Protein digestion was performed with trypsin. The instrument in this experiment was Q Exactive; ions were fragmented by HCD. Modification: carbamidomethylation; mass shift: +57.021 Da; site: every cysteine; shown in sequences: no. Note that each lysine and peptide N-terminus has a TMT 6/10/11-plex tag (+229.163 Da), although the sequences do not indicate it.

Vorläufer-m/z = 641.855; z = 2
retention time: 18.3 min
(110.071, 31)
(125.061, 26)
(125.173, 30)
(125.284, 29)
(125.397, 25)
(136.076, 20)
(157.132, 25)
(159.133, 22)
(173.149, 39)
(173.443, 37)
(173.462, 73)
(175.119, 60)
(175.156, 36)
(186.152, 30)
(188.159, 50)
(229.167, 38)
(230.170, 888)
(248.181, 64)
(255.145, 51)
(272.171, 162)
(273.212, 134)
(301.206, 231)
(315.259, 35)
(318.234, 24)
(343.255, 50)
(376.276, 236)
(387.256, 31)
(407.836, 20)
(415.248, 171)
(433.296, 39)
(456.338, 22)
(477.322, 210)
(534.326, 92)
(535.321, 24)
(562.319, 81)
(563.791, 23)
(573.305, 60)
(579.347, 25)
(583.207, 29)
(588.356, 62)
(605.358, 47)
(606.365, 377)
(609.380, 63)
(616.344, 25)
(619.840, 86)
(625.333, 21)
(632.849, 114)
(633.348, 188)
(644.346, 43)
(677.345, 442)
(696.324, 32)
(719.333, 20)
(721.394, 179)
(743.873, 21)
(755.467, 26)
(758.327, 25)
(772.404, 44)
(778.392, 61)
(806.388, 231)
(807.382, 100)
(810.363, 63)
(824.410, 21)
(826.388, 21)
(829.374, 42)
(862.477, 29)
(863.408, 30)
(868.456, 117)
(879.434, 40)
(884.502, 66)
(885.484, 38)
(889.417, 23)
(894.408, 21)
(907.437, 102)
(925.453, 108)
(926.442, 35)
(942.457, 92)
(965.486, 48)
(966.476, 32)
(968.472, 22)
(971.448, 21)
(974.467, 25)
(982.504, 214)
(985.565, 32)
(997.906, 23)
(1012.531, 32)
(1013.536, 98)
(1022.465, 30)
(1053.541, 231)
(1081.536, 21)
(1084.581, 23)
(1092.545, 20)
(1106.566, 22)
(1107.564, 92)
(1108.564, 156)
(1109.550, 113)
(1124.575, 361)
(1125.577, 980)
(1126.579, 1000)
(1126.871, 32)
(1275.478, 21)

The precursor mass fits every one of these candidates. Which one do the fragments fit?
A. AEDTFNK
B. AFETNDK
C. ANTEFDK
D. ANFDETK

Pick D, ANFDETK. Matches among the b and y ions: 4 for A, 4 for B, 6 for C and 12 for D.

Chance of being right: 99%
Interpreted peaks: 230.170 intact tag; 273.212 a1; 301.206 b1; 376.276 y1; 387.256 a2; 415.248 b2; 477.322 y2; 534.326 a3; 562.319 b3; 588.356 y3-H2O; 606.365 y3; 632.849 precursor-H2O²⁺; 633.348 precursor-NH3²⁺; 677.345 b4; 721.394 y4; 778.392 a5; 806.388 b5; 868.456 y5; 889.417 b6-H2O; 907.437 b6; 965.486 y6-NH3; 982.504 y6